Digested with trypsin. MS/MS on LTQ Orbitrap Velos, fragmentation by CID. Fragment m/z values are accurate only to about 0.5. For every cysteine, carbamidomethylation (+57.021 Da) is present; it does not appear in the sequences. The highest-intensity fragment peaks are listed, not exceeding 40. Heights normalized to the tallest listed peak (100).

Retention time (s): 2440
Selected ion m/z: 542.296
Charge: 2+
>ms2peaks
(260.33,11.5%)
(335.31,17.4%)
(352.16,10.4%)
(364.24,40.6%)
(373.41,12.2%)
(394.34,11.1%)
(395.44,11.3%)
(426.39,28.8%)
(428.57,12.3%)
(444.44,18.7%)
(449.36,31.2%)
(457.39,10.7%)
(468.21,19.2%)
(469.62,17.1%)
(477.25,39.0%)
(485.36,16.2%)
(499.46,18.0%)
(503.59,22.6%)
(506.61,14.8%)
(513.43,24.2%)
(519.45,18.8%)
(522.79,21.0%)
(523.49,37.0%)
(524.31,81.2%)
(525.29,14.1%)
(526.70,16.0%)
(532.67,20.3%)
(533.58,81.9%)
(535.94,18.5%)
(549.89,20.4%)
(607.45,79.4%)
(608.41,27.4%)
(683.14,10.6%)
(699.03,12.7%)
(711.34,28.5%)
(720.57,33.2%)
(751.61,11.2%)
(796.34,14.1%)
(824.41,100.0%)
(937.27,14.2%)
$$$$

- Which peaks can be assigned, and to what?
  260.33 -> y2; 364.24 -> b3; 373.41 -> y3; 426.39 -> y4-H2O; 444.44 -> y4; 477.25 -> b4; 533.58 -> precursor-H2O++; 607.45 -> y5; 608.41 -> y5 iso1; 711.34 -> b6; 720.57 -> y6; 824.41 -> b7

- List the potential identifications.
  {"(pyro)-QDHLYAILK": "99%"}

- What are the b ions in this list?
  b3, b4, b6 and b7.